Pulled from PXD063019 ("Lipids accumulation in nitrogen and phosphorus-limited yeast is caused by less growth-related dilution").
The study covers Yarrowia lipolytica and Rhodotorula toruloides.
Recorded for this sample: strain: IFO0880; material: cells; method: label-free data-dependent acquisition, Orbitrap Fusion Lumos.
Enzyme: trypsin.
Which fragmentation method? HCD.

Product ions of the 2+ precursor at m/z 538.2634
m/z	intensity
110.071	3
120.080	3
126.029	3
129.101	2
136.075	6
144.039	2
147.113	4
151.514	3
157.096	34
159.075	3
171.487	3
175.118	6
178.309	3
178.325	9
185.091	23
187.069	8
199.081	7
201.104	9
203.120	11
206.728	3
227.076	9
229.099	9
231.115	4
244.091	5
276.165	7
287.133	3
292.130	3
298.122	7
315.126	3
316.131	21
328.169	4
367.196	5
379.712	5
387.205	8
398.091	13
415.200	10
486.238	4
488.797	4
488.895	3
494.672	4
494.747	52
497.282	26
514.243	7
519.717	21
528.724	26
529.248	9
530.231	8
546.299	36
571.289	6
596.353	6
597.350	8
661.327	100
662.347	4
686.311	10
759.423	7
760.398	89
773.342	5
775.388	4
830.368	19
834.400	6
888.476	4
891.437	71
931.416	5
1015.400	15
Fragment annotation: 175.12 -> y1+, 276.17 -> y2+, 546.30 -> y5+, 661.33 -> y6+, 760.40 -> y7+, 891.44 -> y8+, 494.75 -> y9++, 185.09 -> b2+, 316.13 -> b3+, 415.20 -> b4+, 530.23 -> b5+, 486.24 -> y9-NH3++, 298.12 -> b3-H2O+, 157.10 -> a2+, 387.21 -> a4+, 201.10 -> int PM-CO, 203.12 -> int MV-CO, 229.10 -> int PM, 231.12 -> int MV, 328.17 -> int PMV
Top candidate: SPMVDGNVTR
Conf.: 99%
Elemental formula: C43H74N14O16S | Precursor error: -0.5 ppm | Matched intensity: 63% | Neutral mass: 1074.512 Da | Stretches of unproven order: G6-V8